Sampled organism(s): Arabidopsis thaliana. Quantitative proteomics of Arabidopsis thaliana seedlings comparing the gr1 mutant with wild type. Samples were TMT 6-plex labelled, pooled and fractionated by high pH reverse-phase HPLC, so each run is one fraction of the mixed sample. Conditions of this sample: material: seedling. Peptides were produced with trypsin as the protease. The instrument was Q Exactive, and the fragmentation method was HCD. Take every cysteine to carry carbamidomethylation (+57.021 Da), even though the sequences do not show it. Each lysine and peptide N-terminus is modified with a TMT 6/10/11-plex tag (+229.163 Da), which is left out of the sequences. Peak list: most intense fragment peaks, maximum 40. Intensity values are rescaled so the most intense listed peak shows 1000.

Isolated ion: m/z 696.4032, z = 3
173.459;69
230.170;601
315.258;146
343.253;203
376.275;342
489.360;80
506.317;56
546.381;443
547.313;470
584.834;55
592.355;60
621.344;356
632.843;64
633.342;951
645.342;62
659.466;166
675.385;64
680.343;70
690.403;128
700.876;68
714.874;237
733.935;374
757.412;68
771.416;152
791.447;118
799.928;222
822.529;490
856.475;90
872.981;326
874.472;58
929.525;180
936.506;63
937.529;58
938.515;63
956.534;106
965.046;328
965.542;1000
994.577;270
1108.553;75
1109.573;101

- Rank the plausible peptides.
  - IYDKDGDYIGIK, probability 99%

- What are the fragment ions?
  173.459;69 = none
230.170;601 = intact tag
315.258;146 = a1
343.253;203 = b1
376.275;342 = y1
489.360;80 = y2
506.317;56 = b2
546.381;443 = y3
547.313;470 = b5 2+
584.834;55 = none
592.355;60 = none
621.344;356 = b3
632.843;64 = none
633.342;951 = b7 2+
645.342;62 = int. DKDG
659.466;166 = y4
675.385;64 = none
680.343;70 = none
690.403;128 = prec-H2O 3+
700.876;68 = none
714.874;237 = b8 2+
733.935;374 = y9 2+
757.412;68 = none
771.416;152 = b9 2+
791.447;118 = y10 2+
799.928;222 = b10 2+
822.529;490 = y5
856.475;90 = b11 2+
872.981;326 = y11 2+
874.472;58 = none
929.525;180 = none
936.506;63 = none
937.529;58 = none
938.515;63 = none
956.534;106 = none
965.046;328 = none
965.542;1000 = none
994.577;270 = y7
1108.553;75 = none
1109.573;101 = none

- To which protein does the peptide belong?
  PLAT domain-containing protein 1 (PLAT1, O65660), residues 53 to 64.

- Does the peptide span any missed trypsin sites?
  Yes; the enzyme missed 1, after K4.

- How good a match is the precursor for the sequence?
  The error is -2.0 ppm relative to the theoretical m/z of 696.4046.

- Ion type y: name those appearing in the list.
  y1, y2, y3, y4, y5, y7, y9, y10 and y11.